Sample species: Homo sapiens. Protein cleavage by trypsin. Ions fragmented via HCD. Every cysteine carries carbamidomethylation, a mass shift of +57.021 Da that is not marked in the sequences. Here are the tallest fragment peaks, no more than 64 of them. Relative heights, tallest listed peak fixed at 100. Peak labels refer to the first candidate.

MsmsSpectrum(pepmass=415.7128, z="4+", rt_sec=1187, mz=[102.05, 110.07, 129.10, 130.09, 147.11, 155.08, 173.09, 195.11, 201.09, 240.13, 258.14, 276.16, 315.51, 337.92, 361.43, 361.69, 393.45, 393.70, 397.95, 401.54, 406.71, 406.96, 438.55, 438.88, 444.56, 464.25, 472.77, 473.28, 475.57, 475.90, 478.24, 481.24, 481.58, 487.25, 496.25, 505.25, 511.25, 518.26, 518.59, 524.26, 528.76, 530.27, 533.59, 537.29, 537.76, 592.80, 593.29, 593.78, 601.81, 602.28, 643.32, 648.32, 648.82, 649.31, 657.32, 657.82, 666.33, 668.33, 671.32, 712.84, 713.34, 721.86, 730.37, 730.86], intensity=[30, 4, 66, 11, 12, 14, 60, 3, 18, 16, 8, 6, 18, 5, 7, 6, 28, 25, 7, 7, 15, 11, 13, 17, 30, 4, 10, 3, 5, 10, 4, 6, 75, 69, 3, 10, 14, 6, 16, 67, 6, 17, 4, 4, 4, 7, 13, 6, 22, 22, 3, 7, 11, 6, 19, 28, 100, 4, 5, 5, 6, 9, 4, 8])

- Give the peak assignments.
  - y1+ +K, 147.11
- y2+ +E, 276.16
- y7++, 472.77
- y7+++, 315.51
- y8++ +E, 537.29
- y9++ +E, 601.81
- y9+++, 401.54
- y10++ +E, 666.33
- y10+++, 444.56
- y11++ +K, 730.37
- y11+++, 487.25
- y12+++ +E, 530.27
- y12++++, 397.95
- b2+ +AE, 201.09
- b12+++, 505.25
- y1-H2O+, 129.10
- y1-NH3+, 130.09
- y2-H2O+, 258.14
- y7-NH3++, 464.25
- y9-H2O++, 592.80
- y9-NH3++, 593.29
- y10-H2O++, 657.32
- y10-NH3++, 657.82
- a2+, 173.09
- immonium E, 102.05

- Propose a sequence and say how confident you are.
  AEKEEENRRLEEK
Probability: 99%
Alternative assignments: none found